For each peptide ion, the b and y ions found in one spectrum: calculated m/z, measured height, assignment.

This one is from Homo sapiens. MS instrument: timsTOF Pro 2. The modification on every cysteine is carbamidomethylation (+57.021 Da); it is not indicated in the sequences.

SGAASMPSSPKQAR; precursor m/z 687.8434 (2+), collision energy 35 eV
	Mz 374.167 Int 1923 "b5"
	Mz 505.208 Int 1923 "b6"
	Mz 599.362 Int 8271 "y5"
	Mz 773.426 Int 1923 "y7"
	Mz 870.479 Int 7310 "y8"
	Mz 1001.520 Int 7690 "y9"
	Mz 1088.552 Int 1923 "y10"
	Mz 1159.589 Int 10000 "y11"

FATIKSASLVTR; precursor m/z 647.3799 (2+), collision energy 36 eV
	Mz 219.113 Int 3352 "b2"
	Mz 320.160 Int 1530 "b3"
	Mz 488.319 Int 4177 "y4"
	Mz 561.340 Int 3352 "b5"
	Mz 646.388 Int 2942 "y6"
	Mz 648.372 Int 10000 "b6"
	Mz 733.420 Int 2177 "y7"
	Mz 806.441 Int 647 "b8"
	Mz 861.515 Int 1471 "y8"

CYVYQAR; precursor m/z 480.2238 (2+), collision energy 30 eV
	Mz 246.156 Int 7607 "y2"
	Mz 324.101 Int 8872 "b2"
	Mz 374.215 Int 3804 "y3"
	Mz 423.170 Int 4507 "b3"
	Mz 537.278 Int 10000 "y4"
	Mz 636.346 Int 7744 "y5"
	Mz 799.410 Int 3098 "y6"

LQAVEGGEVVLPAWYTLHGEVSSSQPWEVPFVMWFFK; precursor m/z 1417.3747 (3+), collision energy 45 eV
	Mz 883.452 Int 10000 "b9"
	Mz 1212.116 Int 3962 "b23^2+"
	Mz 1319.661 Int 4529 "b25^2+"
	Mz 1449.774 Int 9434 "b14"
	Mz 1578.260 Int 4905 "y26^2+"
	Mz 1634.802 Int 2264 "y27^2+"
	Mz 1684.336 Int 1887 "y28^2+"